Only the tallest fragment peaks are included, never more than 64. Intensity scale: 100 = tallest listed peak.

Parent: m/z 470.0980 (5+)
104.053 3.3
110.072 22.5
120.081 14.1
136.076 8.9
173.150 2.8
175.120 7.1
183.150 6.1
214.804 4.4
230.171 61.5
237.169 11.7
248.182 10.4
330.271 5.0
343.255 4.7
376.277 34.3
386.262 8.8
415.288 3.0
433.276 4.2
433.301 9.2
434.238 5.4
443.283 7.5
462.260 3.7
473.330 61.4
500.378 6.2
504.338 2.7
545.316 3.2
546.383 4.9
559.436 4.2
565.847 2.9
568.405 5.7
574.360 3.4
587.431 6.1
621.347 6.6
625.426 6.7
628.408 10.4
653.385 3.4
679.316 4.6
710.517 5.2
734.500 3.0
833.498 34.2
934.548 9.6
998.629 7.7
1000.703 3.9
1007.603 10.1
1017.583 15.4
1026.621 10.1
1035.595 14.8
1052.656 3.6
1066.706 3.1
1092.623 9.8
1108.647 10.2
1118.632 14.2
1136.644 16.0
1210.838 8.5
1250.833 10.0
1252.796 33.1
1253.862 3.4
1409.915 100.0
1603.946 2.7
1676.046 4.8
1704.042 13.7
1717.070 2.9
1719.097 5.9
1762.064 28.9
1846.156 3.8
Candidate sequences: {"[TMT6plex]-K[TMT6plex]MDTTTPLK[TMT6plex]GIPK[TMT6plex]": 0.99}
Backbone bonds with an ion: 9 of 12
Taxon: Homo sapiens
Precursor neutral mass: 2345.454 Da
Stretches of unproven order: M2-D3, P7-L8, G10-I11
Assignments:
104.053 3.3 = imm. M
110.072 22.5 = unknown
120.081 14.1 = unknown
136.076 8.9 = unknown
173.150 2.8 = unknown
175.120 7.1 = unknown
183.150 6.1 = unknown
214.804 4.4 = unknown
230.171 61.5 = tag ion
237.169 11.7 = y2^2
248.182 10.4 = unknown
330.271 5.0 = unknown
343.255 4.7 = unknown
376.277 34.3 = y1
386.262 8.8 = unknown
415.288 3.0 = unknown
433.276 4.2 = unknown
433.301 9.2 = unknown
434.238 5.4 = unknown
443.283 7.5 = unknown
462.260 3.7 = unknown
473.330 61.4 = y2
500.378 6.2 = unknown
504.338 2.7 = unknown
545.316 3.2 = unknown
546.383 4.9 = unknown
559.436 4.2 = a1
565.847 2.9 = unknown
568.405 5.7 = y3-H2O
574.360 3.4 = unknown
587.431 6.1 = b1
621.347 6.6 = unknown
625.426 6.7 = y4-H2O
628.408 10.4 = unknown
653.385 3.4 = unknown
679.316 4.6 = unknown
710.517 5.2 = unknown
734.500 3.0 = unknown
833.498 34.2 = b3
934.548 9.6 = b4
998.629 7.7 = unknown
1000.703 3.9 = y5
1007.603 10.1 = a5
1017.583 15.4 = b5-H2O
1026.621 10.1 = unknown
1035.595 14.8 = b5
1052.656 3.6 = unknown
1066.706 3.1 = unknown
1092.623 9.8 = unknown
1108.647 10.2 = a6
1118.632 14.2 = b6-H2O
1136.644 16.0 = b6
1210.838 8.5 = y7
1250.833 10.0 = unknown
1252.796 33.1 = unknown
1253.862 3.4 = unknown
1409.915 100.0 = unknown
1603.946 2.7 = unknown
1676.046 4.8 = a9
1704.042 13.7 = b9
1717.070 2.9 = unknown
1719.097 5.9 = unknown
1762.064 28.9 = unknown
1846.156 3.8 = unknown

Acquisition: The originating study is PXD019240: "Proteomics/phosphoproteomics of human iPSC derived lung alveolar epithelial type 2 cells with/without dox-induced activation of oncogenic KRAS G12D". Sample organism: Homo sapiens. The sample: strain: iPSC line with NKX2-1 GFP and SFTPC tdTomato reporters; material: iPSC-derived alveolar epithelial type 2 cells; genotype: doxycycline-inducible KRAS G12D in AAVS1; extract: whole proteome; tmt mix: doxycycline vs vehicle. The peptides come from proteins digested with trypsin. Mass spectrometer used: Q Exactive HF-X. Note that fragments of known charge are reported as if singly charged.